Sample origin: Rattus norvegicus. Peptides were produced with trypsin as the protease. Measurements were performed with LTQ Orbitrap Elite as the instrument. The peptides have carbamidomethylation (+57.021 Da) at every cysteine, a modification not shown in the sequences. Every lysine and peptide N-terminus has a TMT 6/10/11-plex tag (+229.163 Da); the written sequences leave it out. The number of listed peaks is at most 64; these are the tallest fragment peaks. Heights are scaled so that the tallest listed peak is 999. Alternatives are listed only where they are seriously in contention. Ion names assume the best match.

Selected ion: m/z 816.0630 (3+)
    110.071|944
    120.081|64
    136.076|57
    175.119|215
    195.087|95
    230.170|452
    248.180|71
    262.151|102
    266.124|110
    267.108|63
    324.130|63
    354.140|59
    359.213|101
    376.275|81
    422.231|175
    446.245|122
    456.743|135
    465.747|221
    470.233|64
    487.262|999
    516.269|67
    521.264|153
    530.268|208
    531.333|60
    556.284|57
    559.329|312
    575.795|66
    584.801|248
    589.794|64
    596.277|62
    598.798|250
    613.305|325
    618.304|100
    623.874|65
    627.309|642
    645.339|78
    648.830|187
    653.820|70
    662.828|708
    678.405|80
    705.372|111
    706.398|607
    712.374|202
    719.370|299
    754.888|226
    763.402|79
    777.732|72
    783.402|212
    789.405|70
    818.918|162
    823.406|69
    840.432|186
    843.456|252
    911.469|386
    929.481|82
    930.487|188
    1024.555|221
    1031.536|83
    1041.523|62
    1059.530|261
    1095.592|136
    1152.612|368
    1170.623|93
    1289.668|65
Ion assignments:
- y1 +R, 175.119
- y2 +S, 262.151
- y5 +PGA, 487.262
- b1 +E, 359.213
- b2 +S, 446.245
- b3 +L, 559.329
- b4 +F, 706.398
- b5 +H, 843.456
- b5++, 422.231
- b6 +S, 930.487
- b6++, 465.747
- b7 +E, 1059.530
- b7++, 530.268
- b8++ +H, 598.798
- b9++ +G, 627.309
- b10++ +A, 662.828
- b11++ +L, 719.370
- b12++ +A, 754.888
- b13++ +Q, 818.918
- y5-NH3, 470.233
- y6-H3PO4, 556.284
- y7-H3PO4, 613.305
- y8-H3PO4, 712.374
- y9-H3PO4, 840.432
- y10-H3PO4, 911.469
- y11-H3PO4, 1024.555
- y12-H3PO4, 1095.592
- y13-H3PO4, 1152.612
- y14-H3PO4, 1289.668
- y14-H3PO4++, 645.339
- b6-H2O++, 456.743
- b7-H2O, 1041.523
- b7-H2O++, 521.264
- b8-H2O++, 589.794
- b9-H2O++, 618.304
- b10-H2O++, 653.820
- a3, 531.333
- a4, 678.405
- a7, 1031.536
- precursor-H3PO4+++, 783.402
- HG internal, 195.087
- HGA internal, 266.124
- EH internal, 267.108
- EHG internal, 324.130
- HSE internal, 354.140
- H immonium, 110.071
- F immonium, 120.081
- tag ion, 230.170
Match: ESLFHSEHGALAQVGS(ph)PGASR, probability 0.99
Molecular formula: C99[13C]4H162N30[15N]O36P
Calculated mass: 2445.1641 Da
Explained intensity: 88%
Bond coverage: 16 of 20
Protein: C2 calcium-dependent domain containing 4C (C2cd4c, A0ABK0LDH7)
Protein positions: 163-183
Taxon: Rattus norvegicus
Residues whose order the peaks leave open: V14-S16, P17-A19